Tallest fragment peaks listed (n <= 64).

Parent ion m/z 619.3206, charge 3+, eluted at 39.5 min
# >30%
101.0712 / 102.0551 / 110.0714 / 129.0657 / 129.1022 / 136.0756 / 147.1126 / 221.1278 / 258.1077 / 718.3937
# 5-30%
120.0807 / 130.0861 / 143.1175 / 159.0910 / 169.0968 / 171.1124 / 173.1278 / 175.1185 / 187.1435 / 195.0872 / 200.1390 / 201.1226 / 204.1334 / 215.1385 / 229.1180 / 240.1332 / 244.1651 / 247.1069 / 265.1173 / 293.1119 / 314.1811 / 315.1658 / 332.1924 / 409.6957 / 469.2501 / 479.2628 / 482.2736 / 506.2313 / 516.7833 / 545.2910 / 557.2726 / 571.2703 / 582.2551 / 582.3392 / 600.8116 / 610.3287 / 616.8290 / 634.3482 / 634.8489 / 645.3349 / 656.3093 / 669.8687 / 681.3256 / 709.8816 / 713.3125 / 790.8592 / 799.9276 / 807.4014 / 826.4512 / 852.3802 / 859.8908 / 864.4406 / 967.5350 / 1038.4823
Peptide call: GAEYPAAK[GG]QMLIHQGK
Est. probability: 99%
Modifications: a diglycine remnant of ubiquitin on K8; Elemental formula: C81H130N24O24S; Bonds covered: 11 of 15; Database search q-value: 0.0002; Observed mass: 1854.940 Da
Peak annotations: 101.0712: a2, 102.0551: immonium E, 110.0714: immonium H, 129.0657: b2, 129.1022: y1-18, 130.0861: y1-17, 136.0756: immonium Y, 147.1126: y1, 169.0968: internal-PA, 204.1334: y2, 240.1332: internal-PAA, 258.1077: b3, 265.1173: internal-EY-28, 293.1119: internal-EY, 314.1811: y3-18, 315.1658: y3-17, 332.1924: y3, 469.2501: y4, 482.2736: internal-PAAK[GG], 582.3392: y5, 610.3287: internal-PAAK[GG]Q, 634.3482: y10^2+, 634.8489: y10^2+ 13C, 669.8687: y11^2+, 709.8816: y12-17^2+, 718.3937: y12^2+, 799.9276: y13^2+, 826.4512: y7, 864.4406: y14^2+

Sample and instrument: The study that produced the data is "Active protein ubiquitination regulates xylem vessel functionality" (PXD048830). Sampled organism(s): Arabidopsis thaliana. Conditions of this sample: material: seedling; treatment: dexamethasone (DEX); dose: 10 uM; time: 6 h; medium: Murashige and Skoog medium; extract: ubiquitin remnant (K-ε-GG) peptide immunoprecipitation. The protease used was trypsin. MS2 spectra: HCD, acquired on Q Exactive Plus.